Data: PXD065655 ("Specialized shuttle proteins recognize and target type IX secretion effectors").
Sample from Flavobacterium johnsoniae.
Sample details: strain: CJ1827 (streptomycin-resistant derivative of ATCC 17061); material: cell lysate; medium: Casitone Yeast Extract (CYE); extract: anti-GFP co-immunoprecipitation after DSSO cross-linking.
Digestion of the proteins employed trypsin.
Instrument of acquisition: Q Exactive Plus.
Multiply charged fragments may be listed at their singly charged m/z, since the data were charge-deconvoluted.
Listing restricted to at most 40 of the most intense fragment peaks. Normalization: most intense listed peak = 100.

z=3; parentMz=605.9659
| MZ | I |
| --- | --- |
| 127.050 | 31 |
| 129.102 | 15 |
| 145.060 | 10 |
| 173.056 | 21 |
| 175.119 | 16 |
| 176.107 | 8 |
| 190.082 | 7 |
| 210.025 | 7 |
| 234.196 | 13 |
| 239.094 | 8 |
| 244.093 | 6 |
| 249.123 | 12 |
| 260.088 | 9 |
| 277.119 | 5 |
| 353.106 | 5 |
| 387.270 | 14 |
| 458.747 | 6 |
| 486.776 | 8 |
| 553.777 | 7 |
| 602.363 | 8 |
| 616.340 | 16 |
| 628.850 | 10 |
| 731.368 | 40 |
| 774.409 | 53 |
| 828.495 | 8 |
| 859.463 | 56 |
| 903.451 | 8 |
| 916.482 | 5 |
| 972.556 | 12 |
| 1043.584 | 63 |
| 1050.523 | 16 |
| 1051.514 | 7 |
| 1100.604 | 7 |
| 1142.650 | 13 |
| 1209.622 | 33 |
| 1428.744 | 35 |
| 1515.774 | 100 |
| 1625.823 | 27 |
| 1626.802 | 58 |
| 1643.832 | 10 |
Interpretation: GDQSD(+57.02)NVALKDNDVIR
Confidence in the match: fairly high, 85%
Modifications: carbamidomethylation on D5; Molecular formula: C73H122N24O30; Intensity explained: 65%; Bonds covered: 12 of 15; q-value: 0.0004; Protein's organism: Flavobacterium johnsoniae; Neutral mass: 1814.876 Da
Fragment ions:
  1515.774 y13
  1043.584 y9
  1626.802 y14-NH3
  859.463 y7
  731.368 y6
  1428.744 y12
  1625.823 y14-H2O
  173.056 b2
  175.119 y1
  616.340 y5
  387.270 y3
  1142.650 y10
  1643.832 y14
  628.850 y11^2
  145.060 a2
  260.088 int(SD(+57.02))
  486.776 y8^2
  244.093 int(DQ)